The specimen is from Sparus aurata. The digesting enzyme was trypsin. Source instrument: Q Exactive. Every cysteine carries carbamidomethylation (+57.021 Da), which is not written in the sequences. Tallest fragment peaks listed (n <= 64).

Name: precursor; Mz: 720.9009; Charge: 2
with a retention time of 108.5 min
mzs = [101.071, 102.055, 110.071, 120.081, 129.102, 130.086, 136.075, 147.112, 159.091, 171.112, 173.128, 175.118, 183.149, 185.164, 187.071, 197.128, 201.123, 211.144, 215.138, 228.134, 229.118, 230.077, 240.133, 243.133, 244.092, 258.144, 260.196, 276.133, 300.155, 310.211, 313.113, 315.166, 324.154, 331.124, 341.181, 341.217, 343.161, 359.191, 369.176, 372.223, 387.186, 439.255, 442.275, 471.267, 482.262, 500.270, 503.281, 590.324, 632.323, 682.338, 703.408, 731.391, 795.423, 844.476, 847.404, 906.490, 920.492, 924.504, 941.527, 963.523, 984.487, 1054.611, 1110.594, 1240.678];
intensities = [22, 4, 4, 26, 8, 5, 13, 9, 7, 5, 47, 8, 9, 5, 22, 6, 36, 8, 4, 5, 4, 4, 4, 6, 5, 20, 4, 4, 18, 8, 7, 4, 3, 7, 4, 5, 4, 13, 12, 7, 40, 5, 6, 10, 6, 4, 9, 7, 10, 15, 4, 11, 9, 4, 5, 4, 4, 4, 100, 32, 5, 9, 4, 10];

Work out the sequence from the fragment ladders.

Precursor at m/z 720.9009 and 2+, hence neutral mass 1439.787 Da.

y series, C-terminal end first, starting from the mass of water plus a proton (19.018):
y1 147.112: +128.094 = K
y2 260.196: +113.084 = L/I
y4 503.281: +243.085 = perhaps D + Q, or E + N, or G + W (order unknown)
y5 632.323: +129.042 = E
y6 731.391: +99.068 = V
y7 844.476: +113.085 = L/I
y8 941.527: +97.051 = P
y9 1054.611: +113.084 = L/I
y(n) 1240.678: +186.067 = perhaps W, or A + D, or E + G (order unknown)
Taking the last y ion from MH+ leaves 200.12 = perhaps L/I + S, or T + V (order unknown)

b series, read from the N-terminus, beginning at a proton (1.007):
b2 201.123: +200.116 = perhaps L/I + S, or T + V (order unknown)
b3 258.144: +57.021 = G
b4 387.186: +129.042 = E
b5 500.270: +113.084 = L/I

Partial sequence: (200.116 Da)GELPLVE(243.085 Da)LK. L stands for leucine or isoleucine, which have the same mass.

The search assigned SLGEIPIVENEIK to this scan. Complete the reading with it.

The gap of 200.116 is SL, calculated 200.116.
The gap of 243.085 is NE, calculated 243.086.
Peptide mass: 1439.787 Da (calculated).

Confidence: very high
Peak assignments: 147.112 is y1 | 260.196 is y2 | 503.281 is y4 | 632.323 is y5 | 731.391 is y6 | 844.476 is y7 | 941.527 is y8 | 471.267 is y8++ | 1054.611 is y9 | 1240.678 is y11 | 201.123 is b2 | 258.144 is b3 | 387.186 is b4 | 500.270 is b5 | 129.102 is y1-H2O | 130.086 is y1-NH3 | 924.504 is y8-NH3 | 240.133 is b3-H2O | 369.176 is b4-H2O | 482.262 is b5-H2O | 173.128 is a2 | 359.191 is a4 | 171.112 is internal-LG | 183.149 is internal-IP-CO | 187.071 is internal-GE | 211.144 is internal-IP | 215.138 is internal-EI-CO | 229.118 is internal-VE | 243.133 is internal-EI | 244.092 is internal-EN | 300.155 is internal-LGE | 310.211 is internal-PIV | 343.161 is internal-VEN | 439.255 is internal-PIVE | 682.338 is internal-PIVENE | 102.055 is imm. E